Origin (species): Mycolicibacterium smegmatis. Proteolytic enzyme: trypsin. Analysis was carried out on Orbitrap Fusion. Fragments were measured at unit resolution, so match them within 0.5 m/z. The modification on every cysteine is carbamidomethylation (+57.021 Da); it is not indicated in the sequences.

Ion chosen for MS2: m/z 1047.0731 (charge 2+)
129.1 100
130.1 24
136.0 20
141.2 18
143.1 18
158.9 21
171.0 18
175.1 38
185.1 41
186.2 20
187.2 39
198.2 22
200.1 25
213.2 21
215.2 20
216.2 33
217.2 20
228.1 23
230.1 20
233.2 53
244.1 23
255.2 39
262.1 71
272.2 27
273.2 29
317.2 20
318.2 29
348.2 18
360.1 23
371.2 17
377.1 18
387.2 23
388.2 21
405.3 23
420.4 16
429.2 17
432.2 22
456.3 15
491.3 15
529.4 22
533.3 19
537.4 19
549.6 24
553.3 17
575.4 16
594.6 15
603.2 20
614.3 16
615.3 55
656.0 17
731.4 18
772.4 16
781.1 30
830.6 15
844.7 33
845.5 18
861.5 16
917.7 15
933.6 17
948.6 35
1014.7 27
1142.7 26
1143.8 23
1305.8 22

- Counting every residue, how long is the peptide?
  20 residues in total.

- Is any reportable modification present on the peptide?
  Modifications to report: none.

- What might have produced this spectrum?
  IFGSKPGTYGAGLLQLIDSR
Estimated confidence: firm, 99%
Alternatives: nothing close

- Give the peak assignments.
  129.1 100 ?
130.1 24 ?
136.0 20 imm(Y)
141.2 18 ?
143.1 18 ?
158.9 21 ?
171.0 18 ?
175.1 38 y1
185.1 41 ?
186.2 20 ?
187.2 39 ?
198.2 22 ?
200.1 25 ?
213.2 21 ?
215.2 20 ?
216.2 33 ?
217.2 20 ?
228.1 23 ?
230.1 20 ?
233.2 53 a2
244.1 23 ?
255.2 39 ?
262.1 71 y2
272.2 27 ?
273.2 29 ?
317.2 20 ?
318.2 29 b3
348.2 18 ?
360.1 23 y3-NH3
371.2 17 ?
377.1 18 y3
387.2 23 b4-H2O
388.2 21 ?
405.3 23 b4
420.4 16 ?
429.2 17 ?
432.2 22 ?
456.3 15 ?
491.3 15 ?
529.4 22 ?
533.3 19 b5
537.4 19 ?
549.6 24 ?
553.3 17 ?
575.4 16 ?
594.6 15 ?
603.2 20 y5
614.3 16 ?
615.3 55 ?
656.0 17 ?
731.4 18 y6
772.4 16 ?
781.1 30 y15++
830.6 15 ?
844.7 33 y7
845.5 18 ?
861.5 16 ?
917.7 15 ?
933.6 17 b9-H2O
948.6 35 ?
1014.7 27 y9
1142.7 26 y11
1143.8 23 y11 13C
1305.8 22 y12